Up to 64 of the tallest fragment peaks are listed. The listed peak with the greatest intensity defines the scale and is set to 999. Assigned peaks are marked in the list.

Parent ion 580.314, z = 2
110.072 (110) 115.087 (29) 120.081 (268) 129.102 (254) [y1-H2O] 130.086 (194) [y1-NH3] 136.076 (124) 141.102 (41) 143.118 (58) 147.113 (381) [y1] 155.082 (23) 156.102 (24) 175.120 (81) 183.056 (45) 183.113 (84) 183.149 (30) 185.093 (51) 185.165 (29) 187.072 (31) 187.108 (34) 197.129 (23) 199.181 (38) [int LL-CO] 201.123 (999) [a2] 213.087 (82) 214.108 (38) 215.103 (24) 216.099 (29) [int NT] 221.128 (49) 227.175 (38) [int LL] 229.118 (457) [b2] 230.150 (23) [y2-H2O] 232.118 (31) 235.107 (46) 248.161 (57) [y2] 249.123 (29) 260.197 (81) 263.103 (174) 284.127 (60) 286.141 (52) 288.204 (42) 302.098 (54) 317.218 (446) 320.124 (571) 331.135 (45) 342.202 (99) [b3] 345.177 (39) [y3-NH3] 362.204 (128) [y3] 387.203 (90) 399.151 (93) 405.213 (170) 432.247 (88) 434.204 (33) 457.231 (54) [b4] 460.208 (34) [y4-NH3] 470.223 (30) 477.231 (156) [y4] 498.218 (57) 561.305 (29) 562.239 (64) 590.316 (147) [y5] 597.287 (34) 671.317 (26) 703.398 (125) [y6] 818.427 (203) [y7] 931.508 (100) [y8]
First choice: DLLDLLDNTK (confident, 99%)
Modifications: none; Calculated mass: 1158.6132 Da; Bond coverage: 8 of 9; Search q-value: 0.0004; Neutral mass: 1158.613 Da; Cleavage: one end was not made by the enzyme

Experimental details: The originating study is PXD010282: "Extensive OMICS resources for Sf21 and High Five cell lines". Species listed for the study: Spodoptera frugiperda and Trichoplusia ni. The sample: strain: Sf21; material: cells; extract: tryptic peptides, high pH reversed-phase prefractionated; method: MaxQuant Andromeda peak list, HCD FTMS. For digestion, trypsin was used. Multiply charged fragments may be listed at their singly charged m/z, since the data were charge-deconvoluted.